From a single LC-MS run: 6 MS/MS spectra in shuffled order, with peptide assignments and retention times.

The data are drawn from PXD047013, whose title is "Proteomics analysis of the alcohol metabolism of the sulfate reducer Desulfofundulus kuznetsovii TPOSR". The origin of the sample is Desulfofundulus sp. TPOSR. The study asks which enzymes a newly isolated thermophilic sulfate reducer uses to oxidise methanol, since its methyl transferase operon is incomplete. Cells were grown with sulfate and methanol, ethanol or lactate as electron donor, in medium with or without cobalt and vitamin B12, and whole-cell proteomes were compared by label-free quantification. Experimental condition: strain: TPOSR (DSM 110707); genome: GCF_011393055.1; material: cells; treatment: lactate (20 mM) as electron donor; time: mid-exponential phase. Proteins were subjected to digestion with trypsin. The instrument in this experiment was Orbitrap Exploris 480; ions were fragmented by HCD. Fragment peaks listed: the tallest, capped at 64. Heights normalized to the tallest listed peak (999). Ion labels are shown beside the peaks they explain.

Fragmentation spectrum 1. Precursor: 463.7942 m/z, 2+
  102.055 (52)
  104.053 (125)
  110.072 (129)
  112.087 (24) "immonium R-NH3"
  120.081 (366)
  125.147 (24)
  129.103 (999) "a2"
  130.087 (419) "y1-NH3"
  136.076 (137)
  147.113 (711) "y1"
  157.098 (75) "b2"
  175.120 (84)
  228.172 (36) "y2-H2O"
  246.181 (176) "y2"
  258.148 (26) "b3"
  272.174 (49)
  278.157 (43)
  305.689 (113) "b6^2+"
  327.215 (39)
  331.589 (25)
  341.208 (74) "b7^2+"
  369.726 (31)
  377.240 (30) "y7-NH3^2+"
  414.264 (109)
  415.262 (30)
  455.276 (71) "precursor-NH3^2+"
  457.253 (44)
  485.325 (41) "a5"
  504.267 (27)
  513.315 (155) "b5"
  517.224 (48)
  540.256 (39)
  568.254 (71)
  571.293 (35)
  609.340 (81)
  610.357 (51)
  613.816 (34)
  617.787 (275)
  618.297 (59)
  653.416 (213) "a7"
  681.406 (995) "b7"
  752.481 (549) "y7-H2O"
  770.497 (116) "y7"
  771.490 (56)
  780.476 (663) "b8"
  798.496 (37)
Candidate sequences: {"GVTRVPAVK": 0.99}
RT (min): 17.4

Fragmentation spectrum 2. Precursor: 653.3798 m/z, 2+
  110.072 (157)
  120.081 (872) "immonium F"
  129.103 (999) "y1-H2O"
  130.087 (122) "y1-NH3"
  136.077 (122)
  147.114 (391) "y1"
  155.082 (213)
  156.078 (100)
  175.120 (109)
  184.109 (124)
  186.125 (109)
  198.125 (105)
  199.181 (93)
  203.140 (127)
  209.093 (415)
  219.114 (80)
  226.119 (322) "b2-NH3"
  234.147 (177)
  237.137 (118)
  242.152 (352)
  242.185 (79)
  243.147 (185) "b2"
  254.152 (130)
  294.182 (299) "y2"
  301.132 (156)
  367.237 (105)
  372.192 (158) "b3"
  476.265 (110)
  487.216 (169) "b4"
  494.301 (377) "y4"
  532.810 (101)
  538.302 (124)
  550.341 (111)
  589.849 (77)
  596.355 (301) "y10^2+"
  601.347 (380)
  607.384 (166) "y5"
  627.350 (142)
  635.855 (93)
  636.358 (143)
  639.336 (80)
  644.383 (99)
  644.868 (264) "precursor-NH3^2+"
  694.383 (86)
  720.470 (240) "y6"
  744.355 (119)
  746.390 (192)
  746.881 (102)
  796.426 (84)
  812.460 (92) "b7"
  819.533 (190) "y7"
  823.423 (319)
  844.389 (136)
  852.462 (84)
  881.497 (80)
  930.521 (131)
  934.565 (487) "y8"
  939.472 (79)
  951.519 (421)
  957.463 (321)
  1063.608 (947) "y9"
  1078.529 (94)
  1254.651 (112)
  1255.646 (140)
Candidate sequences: {"NKEDVLISLFK": 0.99}
RT (min): 34.8

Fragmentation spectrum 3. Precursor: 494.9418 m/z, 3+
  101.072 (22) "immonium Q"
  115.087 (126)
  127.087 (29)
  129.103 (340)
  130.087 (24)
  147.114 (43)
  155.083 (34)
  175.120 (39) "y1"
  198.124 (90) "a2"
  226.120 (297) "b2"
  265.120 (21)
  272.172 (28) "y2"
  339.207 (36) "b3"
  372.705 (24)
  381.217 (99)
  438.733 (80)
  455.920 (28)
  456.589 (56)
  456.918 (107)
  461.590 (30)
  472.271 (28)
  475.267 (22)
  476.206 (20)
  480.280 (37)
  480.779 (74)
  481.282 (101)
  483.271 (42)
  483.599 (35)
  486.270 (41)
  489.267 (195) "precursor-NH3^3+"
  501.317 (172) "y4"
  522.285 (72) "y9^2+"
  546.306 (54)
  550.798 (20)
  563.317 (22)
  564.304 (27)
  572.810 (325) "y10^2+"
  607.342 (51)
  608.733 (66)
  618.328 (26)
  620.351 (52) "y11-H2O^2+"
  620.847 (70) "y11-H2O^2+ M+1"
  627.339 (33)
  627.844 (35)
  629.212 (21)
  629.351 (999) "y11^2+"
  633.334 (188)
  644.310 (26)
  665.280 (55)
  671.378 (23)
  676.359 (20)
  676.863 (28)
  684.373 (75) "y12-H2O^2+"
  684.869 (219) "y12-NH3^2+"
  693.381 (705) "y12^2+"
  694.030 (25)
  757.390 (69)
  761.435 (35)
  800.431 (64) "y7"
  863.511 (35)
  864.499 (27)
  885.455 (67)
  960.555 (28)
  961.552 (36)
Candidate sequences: {"PQLTSRPSDKTPR": 0.99}
RT (min): 9.2

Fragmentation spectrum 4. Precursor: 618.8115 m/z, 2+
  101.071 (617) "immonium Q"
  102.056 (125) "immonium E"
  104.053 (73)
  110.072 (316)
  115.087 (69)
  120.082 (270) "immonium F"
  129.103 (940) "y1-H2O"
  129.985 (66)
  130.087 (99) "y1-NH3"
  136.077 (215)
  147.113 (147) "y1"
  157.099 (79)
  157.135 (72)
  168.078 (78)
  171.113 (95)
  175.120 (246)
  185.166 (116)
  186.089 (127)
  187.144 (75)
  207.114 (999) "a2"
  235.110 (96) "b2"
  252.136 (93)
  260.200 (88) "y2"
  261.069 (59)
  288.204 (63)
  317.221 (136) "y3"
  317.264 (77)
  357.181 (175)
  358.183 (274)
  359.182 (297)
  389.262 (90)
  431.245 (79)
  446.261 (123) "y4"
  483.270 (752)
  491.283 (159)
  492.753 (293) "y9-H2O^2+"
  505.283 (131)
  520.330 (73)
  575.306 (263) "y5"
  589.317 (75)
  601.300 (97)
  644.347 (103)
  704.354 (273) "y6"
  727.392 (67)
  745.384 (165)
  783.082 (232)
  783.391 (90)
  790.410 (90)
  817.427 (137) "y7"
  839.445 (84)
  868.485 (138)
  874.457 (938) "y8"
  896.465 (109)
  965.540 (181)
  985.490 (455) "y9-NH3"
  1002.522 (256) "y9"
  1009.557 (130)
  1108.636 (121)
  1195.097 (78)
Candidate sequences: {"SFQGLEEEGLK": 0.99}
RT (min): 26.0

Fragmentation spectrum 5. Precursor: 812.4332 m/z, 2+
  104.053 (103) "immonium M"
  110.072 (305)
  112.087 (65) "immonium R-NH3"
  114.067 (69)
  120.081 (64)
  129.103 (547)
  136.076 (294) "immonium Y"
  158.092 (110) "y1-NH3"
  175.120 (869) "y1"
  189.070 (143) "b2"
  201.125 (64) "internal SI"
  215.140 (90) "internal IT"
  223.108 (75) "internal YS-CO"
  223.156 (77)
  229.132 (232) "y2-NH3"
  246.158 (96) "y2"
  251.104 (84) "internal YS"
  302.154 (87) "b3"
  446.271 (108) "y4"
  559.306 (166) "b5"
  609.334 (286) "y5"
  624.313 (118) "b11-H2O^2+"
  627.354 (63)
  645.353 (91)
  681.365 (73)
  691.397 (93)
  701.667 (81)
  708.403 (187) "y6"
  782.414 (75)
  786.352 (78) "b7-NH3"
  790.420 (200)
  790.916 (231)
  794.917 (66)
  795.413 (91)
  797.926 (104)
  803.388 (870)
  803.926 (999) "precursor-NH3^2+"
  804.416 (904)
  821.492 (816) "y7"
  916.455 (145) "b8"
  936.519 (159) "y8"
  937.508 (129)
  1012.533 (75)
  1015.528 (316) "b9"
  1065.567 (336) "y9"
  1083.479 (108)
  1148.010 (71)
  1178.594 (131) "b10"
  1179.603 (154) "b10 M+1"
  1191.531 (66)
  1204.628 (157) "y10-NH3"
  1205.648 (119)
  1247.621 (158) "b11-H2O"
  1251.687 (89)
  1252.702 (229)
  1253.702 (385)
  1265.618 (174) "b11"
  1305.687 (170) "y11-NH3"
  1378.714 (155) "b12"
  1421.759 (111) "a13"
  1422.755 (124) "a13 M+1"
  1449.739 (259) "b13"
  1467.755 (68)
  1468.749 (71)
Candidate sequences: {"MGITREDLVYSIAR": 0.99}
RT (min): 29.5

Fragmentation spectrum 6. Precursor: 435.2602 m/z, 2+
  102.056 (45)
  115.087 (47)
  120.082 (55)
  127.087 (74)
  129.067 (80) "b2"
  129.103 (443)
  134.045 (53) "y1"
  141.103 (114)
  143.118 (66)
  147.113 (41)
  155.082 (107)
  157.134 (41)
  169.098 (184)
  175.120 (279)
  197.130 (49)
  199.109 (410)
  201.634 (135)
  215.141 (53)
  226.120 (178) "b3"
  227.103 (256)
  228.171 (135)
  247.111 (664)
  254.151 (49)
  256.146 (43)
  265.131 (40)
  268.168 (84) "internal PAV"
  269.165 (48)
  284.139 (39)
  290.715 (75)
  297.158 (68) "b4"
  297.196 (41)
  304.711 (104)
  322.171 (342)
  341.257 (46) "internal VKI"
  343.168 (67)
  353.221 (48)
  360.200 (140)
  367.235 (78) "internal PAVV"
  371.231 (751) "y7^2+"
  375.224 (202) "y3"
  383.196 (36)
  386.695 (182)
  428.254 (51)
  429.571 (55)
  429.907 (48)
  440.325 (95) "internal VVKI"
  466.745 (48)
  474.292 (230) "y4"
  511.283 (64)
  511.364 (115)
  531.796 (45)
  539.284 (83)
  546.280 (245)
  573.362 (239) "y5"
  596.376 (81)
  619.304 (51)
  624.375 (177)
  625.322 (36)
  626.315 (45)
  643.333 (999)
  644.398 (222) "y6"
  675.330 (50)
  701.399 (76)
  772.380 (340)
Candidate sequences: {"AGPAVVKID": 0.99}
RT (min): 18.3